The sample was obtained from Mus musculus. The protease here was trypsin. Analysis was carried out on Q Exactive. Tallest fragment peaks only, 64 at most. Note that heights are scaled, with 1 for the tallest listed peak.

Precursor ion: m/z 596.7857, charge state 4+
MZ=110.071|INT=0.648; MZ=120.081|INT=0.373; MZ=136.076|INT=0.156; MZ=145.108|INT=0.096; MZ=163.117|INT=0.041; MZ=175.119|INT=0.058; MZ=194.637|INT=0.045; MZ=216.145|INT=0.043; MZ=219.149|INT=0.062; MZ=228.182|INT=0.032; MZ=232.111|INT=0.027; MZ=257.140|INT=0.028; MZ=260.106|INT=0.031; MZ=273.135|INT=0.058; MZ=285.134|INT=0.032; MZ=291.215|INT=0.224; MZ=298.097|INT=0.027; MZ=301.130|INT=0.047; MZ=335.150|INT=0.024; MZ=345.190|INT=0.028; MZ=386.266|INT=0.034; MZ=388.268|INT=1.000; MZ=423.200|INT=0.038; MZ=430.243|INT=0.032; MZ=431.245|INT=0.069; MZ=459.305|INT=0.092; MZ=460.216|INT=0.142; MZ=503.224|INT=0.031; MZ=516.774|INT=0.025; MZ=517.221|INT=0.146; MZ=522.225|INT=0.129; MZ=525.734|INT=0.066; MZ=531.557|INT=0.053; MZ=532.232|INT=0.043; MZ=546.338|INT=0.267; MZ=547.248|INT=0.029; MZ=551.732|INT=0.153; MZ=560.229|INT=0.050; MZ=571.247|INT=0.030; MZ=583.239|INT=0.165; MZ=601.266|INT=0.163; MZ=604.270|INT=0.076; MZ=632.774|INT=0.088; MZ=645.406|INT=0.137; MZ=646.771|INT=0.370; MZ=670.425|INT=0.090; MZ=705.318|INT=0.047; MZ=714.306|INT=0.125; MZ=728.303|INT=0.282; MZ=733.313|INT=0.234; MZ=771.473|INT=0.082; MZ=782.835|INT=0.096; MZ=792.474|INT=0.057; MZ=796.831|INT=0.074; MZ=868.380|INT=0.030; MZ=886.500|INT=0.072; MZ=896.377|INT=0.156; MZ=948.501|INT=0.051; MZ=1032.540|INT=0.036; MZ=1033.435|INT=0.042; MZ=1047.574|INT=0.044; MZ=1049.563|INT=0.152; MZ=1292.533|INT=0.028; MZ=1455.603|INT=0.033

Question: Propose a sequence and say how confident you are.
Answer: (+144.10)-AEDSGEYHC(+57.02)VYHFVSAPK(+144.10)
Confidence: 99%

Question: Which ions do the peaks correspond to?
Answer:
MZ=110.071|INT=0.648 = H immonium; MZ=120.081|INT=0.373 = F immonium; MZ=136.076|INT=0.156 = Y immonium; MZ=145.108|INT=0.096 = tag ion; MZ=163.117|INT=0.041 = none; MZ=175.119|INT=0.058 = none; MZ=194.637|INT=0.045 = y2^2; MZ=216.145|INT=0.043 = b1; MZ=219.149|INT=0.062 = none; MZ=228.182|INT=0.032 = none; MZ=232.111|INT=0.027 = C(+57.02)V-CO internal; MZ=257.140|INT=0.028 = HF-CO internal; MZ=260.106|INT=0.031 = C(+57.02)V internal; MZ=273.135|INT=0.058 = YH-CO internal; MZ=285.134|INT=0.032 = HF internal; MZ=291.215|INT=0.224 = y1; MZ=298.097|INT=0.027 = HC(+57.02) internal; MZ=301.130|INT=0.047 = YH internal; MZ=335.150|INT=0.024 = none; MZ=345.190|INT=0.028 = b2; MZ=386.266|INT=0.034 = none; MZ=388.268|INT=1.000 = y2; MZ=423.200|INT=0.038 = none; MZ=430.243|INT=0.032 = none; MZ=431.245|INT=0.069 = none; MZ=459.305|INT=0.092 = y3; MZ=460.216|INT=0.142 = b3; MZ=503.224|INT=0.031 = none; MZ=516.774|INT=0.025 = none; MZ=517.221|INT=0.146 = b8^2; MZ=522.225|INT=0.129 = none; MZ=525.734|INT=0.066 = none; MZ=531.557|INT=0.053 = b12^3; MZ=532.232|INT=0.043 = none; MZ=546.338|INT=0.267 = y4; MZ=547.248|INT=0.029 = b4; MZ=551.732|INT=0.153 = none; MZ=560.229|INT=0.050 = YHC(+57.02)V internal; MZ=571.247|INT=0.030 = none; MZ=583.239|INT=0.165 = none; MZ=601.266|INT=0.163 = none; MZ=604.270|INT=0.076 = b5; MZ=632.774|INT=0.088 = none; MZ=645.406|INT=0.137 = y5; MZ=646.771|INT=0.370 = b10^2; MZ=670.425|INT=0.090 = none; MZ=705.318|INT=0.047 = a6; MZ=714.306|INT=0.125 = none; MZ=728.303|INT=0.282 = b11^2; MZ=733.313|INT=0.234 = b6; MZ=771.473|INT=0.082 = none; MZ=782.835|INT=0.096 = none; MZ=792.474|INT=0.057 = y6; MZ=796.831|INT=0.074 = b12^2; MZ=868.380|INT=0.030 = a7; MZ=886.500|INT=0.072 = none; MZ=896.377|INT=0.156 = b7; MZ=948.501|INT=0.051 = none; MZ=1032.540|INT=0.036 = none; MZ=1033.435|INT=0.042 = b8; MZ=1047.574|INT=0.044 = none; MZ=1049.563|INT=0.152 = none; MZ=1292.533|INT=0.028 = b10; MZ=1455.603|INT=0.033 = b11

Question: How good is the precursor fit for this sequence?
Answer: The mass error is -0.4 ppm, as the calculated m/z is 596.7859.